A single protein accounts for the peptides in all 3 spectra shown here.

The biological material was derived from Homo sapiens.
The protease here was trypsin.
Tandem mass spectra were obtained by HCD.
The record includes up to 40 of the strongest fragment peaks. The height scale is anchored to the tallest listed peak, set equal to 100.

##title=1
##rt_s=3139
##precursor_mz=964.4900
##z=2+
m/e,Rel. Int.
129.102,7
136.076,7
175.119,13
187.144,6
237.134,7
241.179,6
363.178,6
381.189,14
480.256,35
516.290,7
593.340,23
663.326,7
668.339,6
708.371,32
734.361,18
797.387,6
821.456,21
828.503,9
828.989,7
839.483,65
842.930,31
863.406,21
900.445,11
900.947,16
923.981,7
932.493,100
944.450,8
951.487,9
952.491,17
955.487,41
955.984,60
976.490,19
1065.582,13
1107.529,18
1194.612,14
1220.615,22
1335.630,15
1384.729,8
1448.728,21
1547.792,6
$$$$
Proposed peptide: KDHVLDLMLEAM[Oxidation]NNLR
Match confidence: 99%
Peaks accounted for:
ion	m/z
y1+	175.119
y4+	516.290
y5+	663.326
y6+	734.361
y7+	863.406
y8+	976.490
y9+	1107.529
y10+	1220.615
y11+	1335.630
y12+	1448.728
y13+	1547.792
y14++	842.930
y15++	900.445
b3+	381.189
b4+	480.256
b5+	593.340
b6+	708.371
b7+	821.456
b8+	952.491
b9+	1065.582
b10+	1194.612
y12-CH4SO+	1384.729
b3-H2O+	363.178
parent-CH4SO++	932.493
parent-H2O++	955.487
parent-NH3++	955.984
internal HV	237.134
y15++ isotope	900.947

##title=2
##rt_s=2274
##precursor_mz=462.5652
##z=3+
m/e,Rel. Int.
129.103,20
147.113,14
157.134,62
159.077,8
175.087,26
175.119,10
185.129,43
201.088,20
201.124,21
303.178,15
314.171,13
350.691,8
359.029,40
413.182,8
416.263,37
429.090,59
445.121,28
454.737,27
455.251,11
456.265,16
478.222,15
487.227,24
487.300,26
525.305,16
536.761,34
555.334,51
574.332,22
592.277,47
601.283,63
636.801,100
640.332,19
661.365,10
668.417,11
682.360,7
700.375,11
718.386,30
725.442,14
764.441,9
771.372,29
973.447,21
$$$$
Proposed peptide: LAEVWM[Oxidation]DSYKK
Match confidence: 95%
Peaks accounted for:
ion	m/z
y1+	147.113
y4+	525.305
y5+	640.332
y7+	973.447
y7++	487.227
y8++	536.761
y9++	601.283
y10++	636.801
b2+	185.129
b3+	314.171
y1-H2O+	129.103
y7-H2O++	478.222
y9-H2O++	592.277
b6-CH4SO+	682.360
a2+	157.134
internal AE	201.088

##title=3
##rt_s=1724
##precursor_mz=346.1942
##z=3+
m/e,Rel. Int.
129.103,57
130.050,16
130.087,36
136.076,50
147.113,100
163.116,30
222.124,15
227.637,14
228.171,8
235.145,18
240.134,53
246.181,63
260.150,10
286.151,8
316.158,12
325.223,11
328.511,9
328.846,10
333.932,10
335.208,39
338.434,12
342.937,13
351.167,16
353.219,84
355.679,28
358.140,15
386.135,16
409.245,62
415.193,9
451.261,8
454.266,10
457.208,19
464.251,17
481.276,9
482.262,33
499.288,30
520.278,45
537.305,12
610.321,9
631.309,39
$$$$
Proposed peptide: EKLEQYVK
Match confidence: 99%
Peaks accounted for:
ion	m/z
y1+	147.113
y2+	246.181
y3+	409.245
y4+	537.305
y7++	454.266
y1-H2O+	129.103
y1-NH3+	130.087
y2-H2O+	228.171
y4-NH3+	520.278
b2-H2O+	240.134
b3-H2O+	353.219
b4-H2O+	482.262
b5-H2O+	610.321
internal KLEQ	499.288
imm Y	136.076

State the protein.
Polypeptide N-acetylgalactosaminyltransferase 6 (GALNT6, Q8NCL4).

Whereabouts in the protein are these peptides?
KDHVLDLMLEAMNNLR (50-65), EKLEQYVK (226-233), LAEVWMDSYKK (431-441).

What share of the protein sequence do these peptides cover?
A total of 35 of 622 residues (6%).